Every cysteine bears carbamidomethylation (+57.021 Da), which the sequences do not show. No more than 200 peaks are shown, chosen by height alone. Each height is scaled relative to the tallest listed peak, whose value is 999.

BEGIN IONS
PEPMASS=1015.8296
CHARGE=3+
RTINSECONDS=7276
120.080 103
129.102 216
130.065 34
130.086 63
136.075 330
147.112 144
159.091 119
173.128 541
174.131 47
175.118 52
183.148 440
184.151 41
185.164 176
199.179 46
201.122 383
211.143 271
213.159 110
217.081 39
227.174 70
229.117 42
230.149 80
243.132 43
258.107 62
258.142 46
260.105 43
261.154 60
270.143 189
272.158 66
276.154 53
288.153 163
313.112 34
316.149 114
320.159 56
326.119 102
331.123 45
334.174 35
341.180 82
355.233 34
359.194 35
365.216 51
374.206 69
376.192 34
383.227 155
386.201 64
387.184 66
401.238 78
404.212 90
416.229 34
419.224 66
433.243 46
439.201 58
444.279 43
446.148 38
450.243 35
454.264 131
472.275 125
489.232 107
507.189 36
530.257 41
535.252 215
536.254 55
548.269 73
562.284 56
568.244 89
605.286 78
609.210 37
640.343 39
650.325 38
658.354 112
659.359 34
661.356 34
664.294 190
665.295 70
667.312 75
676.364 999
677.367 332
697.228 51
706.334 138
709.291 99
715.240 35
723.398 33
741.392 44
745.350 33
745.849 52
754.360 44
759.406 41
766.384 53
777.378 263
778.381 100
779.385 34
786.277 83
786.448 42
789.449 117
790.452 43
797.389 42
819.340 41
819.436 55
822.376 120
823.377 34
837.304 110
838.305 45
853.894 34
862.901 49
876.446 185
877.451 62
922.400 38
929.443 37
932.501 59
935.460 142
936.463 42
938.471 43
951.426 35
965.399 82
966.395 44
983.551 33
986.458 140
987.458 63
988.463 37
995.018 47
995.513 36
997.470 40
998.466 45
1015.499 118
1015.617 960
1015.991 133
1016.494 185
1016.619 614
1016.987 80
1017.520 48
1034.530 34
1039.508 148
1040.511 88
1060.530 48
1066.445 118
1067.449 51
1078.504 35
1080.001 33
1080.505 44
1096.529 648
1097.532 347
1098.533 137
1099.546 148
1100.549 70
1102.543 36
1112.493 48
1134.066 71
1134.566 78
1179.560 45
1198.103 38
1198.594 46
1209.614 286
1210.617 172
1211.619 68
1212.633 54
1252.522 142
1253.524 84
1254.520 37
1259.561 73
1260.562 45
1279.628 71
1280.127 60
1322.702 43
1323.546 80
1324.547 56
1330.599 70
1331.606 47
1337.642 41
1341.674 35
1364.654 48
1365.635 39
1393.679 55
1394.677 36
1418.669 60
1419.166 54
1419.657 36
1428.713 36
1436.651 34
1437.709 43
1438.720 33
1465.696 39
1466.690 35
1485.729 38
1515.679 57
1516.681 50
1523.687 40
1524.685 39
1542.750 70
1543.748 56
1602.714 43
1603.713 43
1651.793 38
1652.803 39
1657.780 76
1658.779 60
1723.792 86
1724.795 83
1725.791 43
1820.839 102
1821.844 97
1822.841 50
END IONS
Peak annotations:
147.11  y(1) +K
276.15  y(2) +E
404.21  y(3) +Q
535.25  y(4) +M
664.29  y(5) +E
777.38  y(6) +L
876.45  y(7) +V
1039.51  y(8) +Y
1096.53  y(9) +G
1209.61  y(10) +I
1322.70  y(11) +I
1080.00  y(19)^2
201.12  b(2) +SI
288.15  b(3) +S
401.24  b(4) +L
472.28  b(5) +A
658.35  b(6) +W
759.41  b(7) +T
1393.68  b(12)
754.36  b(14)^2 +GG
1723.79  b(16) +TD
129.10  y(1)-H2O
130.09  y(1)-NH3
258.14  y(2)-H2O
386.20  y(3)-H2O
387.18  y(3)-NH3
270.14  b(3)-H2O
383.23  b(4)-H2O
454.26  b(5)-H2O
640.34  b(6)-H2O
741.39  b(7)-H2O
745.85  b(14)-NH3^2
853.89  b(16)-NH3^2
173.13  a(2)
444.28  a(5)
185.16  internal-VL-CO
199.18  internal-II-CO
213.16  internal-VL
217.08  internal-TD
227.17  internal-II
229.12  internal-DI
230.15  internal-TK
243.13  internal-LE
258.11  internal-QE
260.11  internal-MQ
272.16  internal-SLA
320.16  internal-GYV
331.12  internal-DGGT
334.17  internal-IGY
416.23  internal-WTK
433.24  internal-IGYV
507.19  internal-PMYD
136.08  immonium Y
159.09  immonium W
174.13  a(2) iso1
536.25  y(4) iso1
659.36  b(6) iso1
665.30  y(5) iso1
778.38  y(6) iso1
779.39  y(6) iso2
877.45  y(7) iso1
1040.51  y(8) iso1
1080.51  y(19)^2 iso1
1097.53  y(9) iso1
1098.53  y(9) iso2
1099.55  y(9) iso3
1210.62  y(10) iso1
1211.62  y(10) iso2
1212.63  y(10) iso3
1394.68  b(12) iso1
1724.80  b(16) iso1
1725.79  b(16) iso2
First choice: SISLAWTKPMYDGGTDIIGYVLEMQEK (99%)
Explained intensity: 43%; Protein match: Titin (Ttn, A2ASS6); Residues: 31146-31172; Order not fixed by the main ion series: S1-I2, P9-D12, T15-D16

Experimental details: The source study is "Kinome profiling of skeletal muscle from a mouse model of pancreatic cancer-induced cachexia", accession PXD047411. The sample material stems from Mus musculus. Conditions of this sample: strain: C57BL/6J; material: quadriceps muscle; extract: multiplexed kinase inhibitor bead enrichment. The protein sample was treated with trypsin for digestion. Measured on Q Exactive HF (HCD).